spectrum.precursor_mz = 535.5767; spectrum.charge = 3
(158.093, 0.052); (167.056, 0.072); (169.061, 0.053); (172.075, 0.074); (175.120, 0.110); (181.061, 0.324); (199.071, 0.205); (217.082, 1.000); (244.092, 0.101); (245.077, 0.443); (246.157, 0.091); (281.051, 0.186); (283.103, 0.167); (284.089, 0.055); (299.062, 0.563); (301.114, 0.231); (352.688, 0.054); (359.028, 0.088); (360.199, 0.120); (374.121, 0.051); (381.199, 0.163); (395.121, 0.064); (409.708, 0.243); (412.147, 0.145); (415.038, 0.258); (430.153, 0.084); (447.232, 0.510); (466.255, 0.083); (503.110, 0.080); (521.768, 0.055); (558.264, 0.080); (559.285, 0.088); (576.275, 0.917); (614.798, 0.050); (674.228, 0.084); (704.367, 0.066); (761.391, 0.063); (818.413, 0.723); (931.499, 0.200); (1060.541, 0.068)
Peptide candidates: {"DEEGNEIK(gg)ESNAR": 0.99}
Mods: a diglycine remnant of ubiquitin on K8
Monoisotopic mass: 1603.7074 Da
Error: +0.5 ppm
Intensity explained: 66%
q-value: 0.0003
Measured neutral mass: 1603.708 Da
Order taken from the database: D1-E2, G4-N5
Marked peaks: 158.09 (y1-NH3), 175.12 (y1), 217.08 (a2), 244.09 (internal NE), 245.08 (b2), 246.16 (y2), 283.10 (internal EGN-H2O), 301.11 (internal EGN), 360.20 (y3), 374.12 (b3), 409.71 (y6^2), 447.23 (y4), 466.26 (y7^2), 521.77 (y8-H2O^2), 558.26 (y5-H2O), 576.28 (y5), 674.23 (b6), 818.41 (y6), 931.50 (y7), 1060.54 (y8)

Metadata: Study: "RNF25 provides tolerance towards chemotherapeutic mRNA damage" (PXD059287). The sample material stems from Homo sapiens. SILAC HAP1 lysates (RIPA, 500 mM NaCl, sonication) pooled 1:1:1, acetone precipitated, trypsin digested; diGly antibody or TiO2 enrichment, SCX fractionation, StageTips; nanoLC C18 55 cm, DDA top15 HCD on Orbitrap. Sample details: strain: HAP1; material: cells; dose: 5 µM; time: 4 hours; extract: diGly (ubiquitin remnant) peptide enrichment. Proteins were digested with trypsin. Fragmentation was carried out by HCD, with Q Exactive Plus as the instrument.